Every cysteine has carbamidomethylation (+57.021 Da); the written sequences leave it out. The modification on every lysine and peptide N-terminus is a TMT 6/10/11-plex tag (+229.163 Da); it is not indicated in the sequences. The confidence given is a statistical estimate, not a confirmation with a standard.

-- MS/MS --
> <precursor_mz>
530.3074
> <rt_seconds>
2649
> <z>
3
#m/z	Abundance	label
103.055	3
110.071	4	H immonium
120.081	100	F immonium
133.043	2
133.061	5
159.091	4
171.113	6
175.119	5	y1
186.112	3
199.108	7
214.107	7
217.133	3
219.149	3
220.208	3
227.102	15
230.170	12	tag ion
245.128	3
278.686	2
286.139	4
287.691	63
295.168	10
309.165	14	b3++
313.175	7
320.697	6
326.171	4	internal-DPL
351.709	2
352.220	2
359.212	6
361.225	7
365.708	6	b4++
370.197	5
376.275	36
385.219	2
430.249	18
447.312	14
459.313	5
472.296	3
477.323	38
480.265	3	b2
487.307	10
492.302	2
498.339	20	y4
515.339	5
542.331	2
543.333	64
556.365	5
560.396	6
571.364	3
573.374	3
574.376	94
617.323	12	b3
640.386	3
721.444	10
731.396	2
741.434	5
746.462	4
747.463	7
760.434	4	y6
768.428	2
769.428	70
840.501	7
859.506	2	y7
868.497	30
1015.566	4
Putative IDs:
1. YSHLVFDPLIR, very weak, 30%
2. another sequence or form, moderate, 70%

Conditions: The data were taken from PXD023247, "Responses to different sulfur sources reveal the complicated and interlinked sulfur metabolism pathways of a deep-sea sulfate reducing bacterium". Sample organism: Oceanidesulfovibrio marinus. Sample details: run type: fraction series; strain: CS1; material: cells. The protein sample was treated with trypsin for digestion. Note that the data were acquired on Q Exactive Plus with HCD fragmentation.